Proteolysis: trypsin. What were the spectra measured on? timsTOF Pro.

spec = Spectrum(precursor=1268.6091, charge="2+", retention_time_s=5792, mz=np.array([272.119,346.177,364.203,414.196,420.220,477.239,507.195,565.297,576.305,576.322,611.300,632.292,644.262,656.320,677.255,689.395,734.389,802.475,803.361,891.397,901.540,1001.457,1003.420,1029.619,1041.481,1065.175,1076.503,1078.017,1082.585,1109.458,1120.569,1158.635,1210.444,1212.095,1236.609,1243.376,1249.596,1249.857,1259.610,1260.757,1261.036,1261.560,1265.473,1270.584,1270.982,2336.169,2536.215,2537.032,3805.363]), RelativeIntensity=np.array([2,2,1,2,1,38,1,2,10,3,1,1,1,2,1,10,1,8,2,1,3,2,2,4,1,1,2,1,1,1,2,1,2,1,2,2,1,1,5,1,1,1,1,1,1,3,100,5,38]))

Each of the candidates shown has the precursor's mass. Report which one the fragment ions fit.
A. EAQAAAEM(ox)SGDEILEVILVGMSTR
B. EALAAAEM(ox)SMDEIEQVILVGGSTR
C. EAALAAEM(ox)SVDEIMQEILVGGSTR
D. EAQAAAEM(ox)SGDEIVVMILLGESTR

Selected: B, EALAAAEM(ox)SMDEIEQVILVGGSTR. b and y ions matched in the spectrum: 1 for A, 12 for B, 9 for C and 1 for D.

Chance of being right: 90%
Could also be: EALAAAEMSM(ox)DEIEQVILVGGSTR - 5%
Fragment matches for the leading candidate: 346.177 is y3-NH3; 420.220 is y4; 477.239 is y5; 576.305 is y6; 656.320 is b7; 689.395 is y7; 802.475 is y8; 803.361 is b8; 901.540 is y9; 1003.420 is b10-H2O; 1029.619 is y10; 1076.503 is y20(2+); 1158.635 is y11; 1236.609 is prec-CH4SO(2+); 1259.610 is prec-H2O(2+); 2336.169 is y22; 2536.215 is prec